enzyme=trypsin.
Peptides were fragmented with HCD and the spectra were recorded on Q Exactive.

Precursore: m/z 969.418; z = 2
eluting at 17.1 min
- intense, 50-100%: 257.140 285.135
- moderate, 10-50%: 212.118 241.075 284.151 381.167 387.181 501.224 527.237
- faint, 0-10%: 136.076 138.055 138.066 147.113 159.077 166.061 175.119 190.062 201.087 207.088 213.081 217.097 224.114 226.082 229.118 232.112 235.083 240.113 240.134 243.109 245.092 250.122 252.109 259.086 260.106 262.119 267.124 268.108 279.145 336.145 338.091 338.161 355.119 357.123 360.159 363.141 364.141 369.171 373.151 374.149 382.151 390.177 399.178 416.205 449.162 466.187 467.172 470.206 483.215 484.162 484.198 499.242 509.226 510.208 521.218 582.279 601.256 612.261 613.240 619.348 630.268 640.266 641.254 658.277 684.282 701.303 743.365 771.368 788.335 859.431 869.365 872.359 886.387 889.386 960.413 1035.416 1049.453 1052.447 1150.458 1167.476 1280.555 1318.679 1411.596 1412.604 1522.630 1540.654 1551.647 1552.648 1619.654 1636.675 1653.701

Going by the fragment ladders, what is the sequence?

The neutral mass of the precursor (m/z 969.418, 2+) is 1936.821 Da.

y series, reading in from the C-terminus, initial value water plus a proton (19.018):
y1 147.113: +128.095 = K
y2 250.122: +103.009 = C
y3 387.181: +137.059 = H
y4 501.224: +114.043 = N
y5 630.268: +129.044 = E
y6 701.303: +71.035 = A
y7 788.335: +87.032 = S
y8 889.386: +101.051 = T
y9 1052.447: +163.061 = Y
y10 1167.476: +115.029 = D
y11 1280.555: +113.079 = L/I
y12 1411.596: +131.041 = M
y14 1653.701: +242.105 = a gap consistent with N + Q
Whole peptide (MH+) minus the last y ion: 284.13 = a gap consistent with F + H

b ions in order from the N-terminus, measured from a proton (1.007):
b2 285.135: +284.128 = a gap consistent with F + H
b3 399.178: +114.043 = N
b4 527.237: +128.059 = Q
b5 658.277: +131.040 = M
b6 771.368: +113.091 = L/I
b7 886.387: +115.019 = D
b8 1049.453: +163.066 = Y
b ion 1551.647: +502.194 = an unresolved gap
The last b ion falls 368.17 short of MH+ minus water, which corresponds to an unresolved gap

That gives (284.128 Da)NQMLDYTSAENHCK; these steps do not settle the rest. L is written for L/I.

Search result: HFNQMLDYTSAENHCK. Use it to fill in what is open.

284.128: HF, 284.127 by calculation
Its calculated mass is 1936.820 Da, and the precursor gives 1936.821.

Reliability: confident
Explained peaks:
* 136.076 = imm. Y
* 147.113 = y1
* 159.077 = SA internal
* 201.087 = AE internal
* 213.081 = HC-CO internal
* 224.114 = NH-CO internal
* 229.118 = LD internal
* 232.112 = y2-H2O
* 241.075 = HC internal
* 243.109 = NQ internal
* 250.122 = y2
* 252.109 = NH internal
* 257.140 = a2
* 260.106 = QM internal
* 262.119 = FN internal
* 267.124 = b2-H2O
* 285.135 = b2
* 355.119 = NHC internal
* 360.159 = MLD internal
* 369.171 = y3-H2O
* 374.149 = NQM internal
* 381.167 = b3-H2O
* 382.151 = b3-NH3
* 387.181 = y3
* 390.177 = FNQ internal
* 399.178 = b3
* 483.215 = y4-H2O
* 484.162 = ENHC internal
* 484.198 = y4-NH3
* 499.242 = a4
* 501.224 = y4
* 509.226 = b4-H2O
* 510.208 = b4-NH3
* 521.218 = FNQM internal
* 527.237 = b4
* 612.261 = y5-H2O
* 613.240 = y5-NH3
* 630.268 = y5
* 640.266 = b5-H2O
* 641.254 = b5-NH3
* 658.277 = b5
* 684.282 = y6-NH3
* 701.303 = y6
* 743.365 = a6
* 771.368 = b6
* 788.335 = y7
* 869.365 = b7-NH3
* 872.359 = y8-NH3
* 886.387 = b7
* 889.386 = y8
* 960.413 = precursor-H2O^2
* 1035.416 = y9-NH3
* 1049.453 = b8
* 1052.447 = y9
* 1150.458 = y10-NH3
* 1167.476 = y10
* 1280.555 = y11
* 1411.596 = y12
* 1412.604 = y12 isotope
* 1522.630 = y13-NH3
* 1551.647 = b13
* 1552.648 = b13 isotope
* 1636.675 = y14-NH3
* 1653.701 = y14